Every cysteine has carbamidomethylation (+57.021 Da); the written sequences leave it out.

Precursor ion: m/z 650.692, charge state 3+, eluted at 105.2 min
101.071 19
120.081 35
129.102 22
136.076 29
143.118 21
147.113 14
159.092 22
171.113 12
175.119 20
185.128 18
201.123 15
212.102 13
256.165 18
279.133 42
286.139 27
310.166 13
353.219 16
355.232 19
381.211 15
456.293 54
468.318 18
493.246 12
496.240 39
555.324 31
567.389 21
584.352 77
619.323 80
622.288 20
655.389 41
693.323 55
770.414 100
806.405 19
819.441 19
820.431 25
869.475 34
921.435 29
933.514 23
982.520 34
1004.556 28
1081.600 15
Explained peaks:
mz,ion
143.12,internal AV-CO
171.11,internal AV
175.12,y1
185.13,b2
256.17,b3
286.14,internal VDA
353.22,internal APIA
355.23,b4
456.29,y4
468.32,b5
567.39,b6
584.35,y6
655.39,y7
770.41,y8
869.48,y9
982.52,b10
Candidate: LAAVLVNEGDVVDAGAPIAR (99%)
Modified residues: none
Chemical formula: C85H144N24O28
Protein: Transmembrane transport protein (pRL90043, Q1M8L3)
Species: Rhizobium johnstonii
Observed mass: 1949.054 Da
Probably co-isolated: NNIHIIDLAQTVPM[Oxidation]LSR/3 at m/z 651.02, with y5 619.32, y7 819.44, b7 820.43, b8 933.51, b9 1004.56

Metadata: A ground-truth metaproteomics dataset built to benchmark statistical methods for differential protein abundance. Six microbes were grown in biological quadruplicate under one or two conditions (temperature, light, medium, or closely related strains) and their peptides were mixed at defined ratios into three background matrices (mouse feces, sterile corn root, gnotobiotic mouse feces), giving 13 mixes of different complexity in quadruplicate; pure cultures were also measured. Proteolysis was carried out with trypsin. The instrument was Orbitrap Exploris 480, and the fragmentation method was HCD.